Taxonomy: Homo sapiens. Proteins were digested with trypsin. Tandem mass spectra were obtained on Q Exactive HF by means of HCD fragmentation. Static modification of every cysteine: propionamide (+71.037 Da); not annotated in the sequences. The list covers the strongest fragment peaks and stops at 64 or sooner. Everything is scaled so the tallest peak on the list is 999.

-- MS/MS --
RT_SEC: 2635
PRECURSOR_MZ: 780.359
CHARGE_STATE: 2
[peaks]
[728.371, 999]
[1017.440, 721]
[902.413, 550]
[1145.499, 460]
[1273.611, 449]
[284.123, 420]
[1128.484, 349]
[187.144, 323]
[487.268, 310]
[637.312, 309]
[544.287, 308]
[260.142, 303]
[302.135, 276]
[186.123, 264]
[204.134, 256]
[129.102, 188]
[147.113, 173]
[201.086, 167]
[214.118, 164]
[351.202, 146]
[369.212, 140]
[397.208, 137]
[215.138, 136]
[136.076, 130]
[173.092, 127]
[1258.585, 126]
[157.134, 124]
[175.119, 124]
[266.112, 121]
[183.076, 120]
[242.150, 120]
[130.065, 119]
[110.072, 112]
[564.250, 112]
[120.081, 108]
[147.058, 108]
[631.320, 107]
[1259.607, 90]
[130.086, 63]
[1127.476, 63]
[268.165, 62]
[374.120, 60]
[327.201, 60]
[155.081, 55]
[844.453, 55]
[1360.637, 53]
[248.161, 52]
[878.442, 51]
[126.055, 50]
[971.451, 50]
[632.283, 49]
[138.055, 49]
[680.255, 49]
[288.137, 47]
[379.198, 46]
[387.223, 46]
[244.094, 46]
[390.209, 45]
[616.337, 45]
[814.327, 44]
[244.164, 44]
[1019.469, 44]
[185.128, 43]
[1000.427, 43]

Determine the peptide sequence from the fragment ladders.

Neutral precursor mass: 1558.703 Da, from m/z 780.359 at charge 2+.

y series | from C-terminus | start H2O + H+ (19.018):
y1 147.113: +128.095 = K
y2 204.134: +57.021 = G
y3 390.209: +186.075 = W
y4 487.268: +97.059 = P
y5 544.287: +57.019 = G
y6 631.320: +87.033 = S
y7 728.371: +97.051 = P
y8 902.413: +174.042 = C(+71.04)
y9 1017.440: +115.027 = D
y10 1145.499: +128.059 = Q
y11 1258.585: +113.086 = L/I
Mass difference, last y ion to MH+: 301.13 = possibly D + W (order not shown)

b-ion series, N-terminus onward, starting at 1.007 (a proton):
b2 201.086: +200.079 = possibly A + E (order not shown)
b3 302.135: +101.049 = T

These steps get as far as [200.079]TLQDCPSGPWGK, leaving the gaps open. Leu and Ile weigh the same, so both are written L.

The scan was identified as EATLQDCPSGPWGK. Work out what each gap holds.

- EA: calculated 200.080, observed 200.079
Total: 1558.709 Da calculated, 1558.703 Da from the precursor.

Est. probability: 99%
Peak assignments: 129.102 y1-18 | 130.086 y1-17 | 147.113 y1 | 155.081 int(GP) | 173.092 a2 | 183.076 b2-18 | 186.123 y2-18 | 187.144 int(TL-28) | 201.086 b2 | 204.134 y2 | 215.138 int(TL) | 242.150 int(LQ) | 244.094 int(QD) | 284.123 b3-18 | 302.135 b3 | 390.209 y3 | 397.208 b4-18 | 487.268 y4 | 544.287 y5 | 564.250 y10-18(2+) | 631.320 y6 | 728.371 y7 | 814.327 b7-18 | 902.413 y8 | 1000.427 y9-17 | 1017.440 y9 | 1127.476 y10-18 | 1128.484 y10-17 | 1145.499 y10 | 1258.585 y11